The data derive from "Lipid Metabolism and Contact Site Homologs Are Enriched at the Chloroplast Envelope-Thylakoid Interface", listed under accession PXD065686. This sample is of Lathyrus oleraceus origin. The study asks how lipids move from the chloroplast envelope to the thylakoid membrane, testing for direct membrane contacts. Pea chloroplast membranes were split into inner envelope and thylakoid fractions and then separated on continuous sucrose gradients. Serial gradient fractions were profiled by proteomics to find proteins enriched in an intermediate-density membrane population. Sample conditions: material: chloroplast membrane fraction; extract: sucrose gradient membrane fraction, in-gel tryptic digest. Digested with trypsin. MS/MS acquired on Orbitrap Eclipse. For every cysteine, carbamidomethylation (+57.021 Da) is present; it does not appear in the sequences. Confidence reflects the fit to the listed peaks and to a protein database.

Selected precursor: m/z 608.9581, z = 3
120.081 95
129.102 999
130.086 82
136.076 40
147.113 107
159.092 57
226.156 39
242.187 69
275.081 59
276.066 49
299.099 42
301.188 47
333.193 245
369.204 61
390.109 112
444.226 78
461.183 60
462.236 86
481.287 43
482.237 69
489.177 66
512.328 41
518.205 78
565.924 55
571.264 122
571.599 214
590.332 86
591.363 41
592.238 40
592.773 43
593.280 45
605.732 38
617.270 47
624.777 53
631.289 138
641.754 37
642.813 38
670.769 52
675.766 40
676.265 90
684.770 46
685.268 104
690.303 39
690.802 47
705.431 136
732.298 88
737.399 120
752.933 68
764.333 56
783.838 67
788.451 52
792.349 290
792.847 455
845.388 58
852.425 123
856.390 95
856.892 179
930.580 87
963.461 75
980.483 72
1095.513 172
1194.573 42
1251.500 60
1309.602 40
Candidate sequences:
* IKGGCDVDQDFKEWK (almost certain)
PTMs: only the fixed ones
From protein: Outer envelope pore protein 21, chloroplastic (OEP21, Q9SM57)
Location: 105-119
Species: Pisum sativum
Interpreted peaks: {"129.102": "y1-H2O", "792.847": "y13++ isotope", "792.349": "y13++", "333.193": "y2", "571.599": "y14+++ isotope", "856.892": "y14++ isotope", "1095.513": "y8", "631.289": "b6", "852.425": "y6", "571.264": "y14+++", "737.399": "y5", "390.109": "internal GGCD", "147.113": "y1", "120.081": "Imm-F", "856.390": "y14++", "462.236": "y3", "590.332": "y4", "130.086": "y1-NH3", "444.226": "y3-H2O", "963.461": "y7-NH3", "980.483": "y7", "242.187": "b2", "482.237": "y7-NH3++", "783.838": "y13-NH3++", "369.204": "y5++", "275.081": "internal GGC", "845.388": "b8", "159.092": "Imm-W", "1194.573": "y9", "1309.602": "y10"}